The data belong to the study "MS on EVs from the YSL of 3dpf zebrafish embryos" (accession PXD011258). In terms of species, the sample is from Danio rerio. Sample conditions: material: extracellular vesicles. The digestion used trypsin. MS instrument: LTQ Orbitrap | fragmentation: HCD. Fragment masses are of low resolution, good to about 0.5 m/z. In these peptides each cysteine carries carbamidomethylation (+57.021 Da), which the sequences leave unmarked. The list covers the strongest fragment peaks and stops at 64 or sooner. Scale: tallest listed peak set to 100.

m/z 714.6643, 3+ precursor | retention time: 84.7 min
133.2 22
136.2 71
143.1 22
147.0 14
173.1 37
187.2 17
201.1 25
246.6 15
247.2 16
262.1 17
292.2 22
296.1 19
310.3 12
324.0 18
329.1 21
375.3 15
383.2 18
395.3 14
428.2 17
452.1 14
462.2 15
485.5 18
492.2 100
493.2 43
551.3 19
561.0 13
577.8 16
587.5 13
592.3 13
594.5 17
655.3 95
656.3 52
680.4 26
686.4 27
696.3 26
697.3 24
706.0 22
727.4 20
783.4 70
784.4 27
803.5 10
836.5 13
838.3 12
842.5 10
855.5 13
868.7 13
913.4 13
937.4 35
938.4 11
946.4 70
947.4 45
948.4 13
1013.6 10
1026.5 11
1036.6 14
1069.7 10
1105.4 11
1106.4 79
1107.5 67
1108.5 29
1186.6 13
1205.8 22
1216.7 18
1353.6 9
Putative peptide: SIQVM[Oxidation]SGAFVCYQYPGYR (confidence 99%)
Mods: oxidation on M5
Formula: C96H140N24O28S2
Monoisotopic mass: 2140.9710 Da
Precursor error: +0.0 ppm
Matched intensity: 56%
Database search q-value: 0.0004
Protein match: Crystallin, beta A1b (cryba1b, Q6DGY4)
Species: Danio rerio
Neutral mass: 2140.971 Da
Assigned peaks:
133.2 22 ?
136.2 71 imm. Y
143.1 22 ?
147.0 14 ?
173.1 37 a2
187.2 17 ?
201.1 25 b2
246.6 15 y4²⁺
247.2 16 ?
262.1 17 ?
292.2 22 ?
296.1 19 ?
310.3 12 ?
324.0 18 ?
329.1 21 b3
375.3 15 ?
383.2 18 ?
395.3 14 y3
428.2 17 b4
452.1 14 ?
462.2 15 ?
485.5 18 ?
492.2 100 y4
493.2 43 y4 iso1
551.3 19 ?
561.0 13 ?
577.8 16 ?
587.5 13 ?
592.3 13 ?
594.5 17 ?
655.3 95 y5
656.3 52 y5 iso1
680.4 26 b12²⁺
686.4 27 ?
696.3 26 ?
697.3 24 ?
706.0 22 ?
727.4 20 ?
783.4 70 y6
784.4 27 ?
803.5 10 ?
836.5 13 ?
838.3 12 ?
842.5 10 ?
855.5 13 ?
868.7 13 ?
913.4 13 ?
937.4 35 b9
938.4 11 b9 iso1
946.4 70 y7
947.4 45 y7 iso1
948.4 13 ?
1013.6 10 ?
1026.5 11 ?
1036.6 14 b10
1069.7 10 ?
1105.4 11 ?
1106.4 79 y8
1107.5 67 y8 iso1
1108.5 29 ?
1186.6 13 ?
1205.8 22 ?
1216.7 18 ?
1353.6 9 ?